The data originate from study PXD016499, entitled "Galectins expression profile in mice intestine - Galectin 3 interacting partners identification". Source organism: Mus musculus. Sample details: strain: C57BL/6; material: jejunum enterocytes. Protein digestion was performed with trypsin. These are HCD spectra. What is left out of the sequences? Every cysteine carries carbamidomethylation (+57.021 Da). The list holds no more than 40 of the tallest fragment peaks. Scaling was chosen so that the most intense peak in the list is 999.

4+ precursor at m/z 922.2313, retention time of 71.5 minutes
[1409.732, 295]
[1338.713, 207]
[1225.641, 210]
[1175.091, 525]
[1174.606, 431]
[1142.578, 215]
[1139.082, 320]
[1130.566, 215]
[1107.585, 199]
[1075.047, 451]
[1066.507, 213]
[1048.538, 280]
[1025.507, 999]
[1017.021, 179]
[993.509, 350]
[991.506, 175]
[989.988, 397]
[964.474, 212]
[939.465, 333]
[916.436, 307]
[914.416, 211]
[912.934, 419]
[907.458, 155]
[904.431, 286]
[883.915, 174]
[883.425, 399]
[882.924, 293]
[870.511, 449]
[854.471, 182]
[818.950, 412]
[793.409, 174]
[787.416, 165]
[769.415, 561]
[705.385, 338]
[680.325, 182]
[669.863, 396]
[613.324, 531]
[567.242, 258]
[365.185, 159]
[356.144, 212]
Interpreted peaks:
- 365.185: y3 +AM(+15.99)K
- 567.242: y5 +SD
- 680.325: y6 +I
- 793.409: y7 +I
- 907.458: y8 +N
- 964.474: y9 +G
- 882.924: y17++
- 939.465: y18++ +I
- 989.988: y19++ +T
- 1025.507: y20++ +A
- 1075.047: y21++ +V
- 1139.082: y22++ +Q
- 1174.606: y23++ +A
- 870.511: b8
- 1225.641: b11 +PEE
- 613.324: b11++
- 1338.713: b12 +I
- 669.863: b12++
- 705.385: b13++ +A
- 769.415: b14++ +Q
- 818.950: b15++ +V
- 854.471: b16++ +A
- 993.509: y20-CH4SO++
- 1130.566: y22-NH3++
- 1175.091: b23-NH3++
- 356.144: internal PEE
- 883.425: y17++ M+1
Possible sequences: {"KQSKPVTTPEEIAQVATISANGDKDIGNIISDAM(+15.99)K": "90%"}
Modifications: oxidation on M34
Molecular formula: C156H265N43O57S
Calculated monoisotopic mass: 3684.8880 Da
Precursor mass error: +2.2 ppm
Intensity explained: 75%
Source protein: 60 kDa heat shock protein, mitochondrial (Hspd1, P63038)
Taxon: Mus musculus
Neutral mass: 3684.896 Da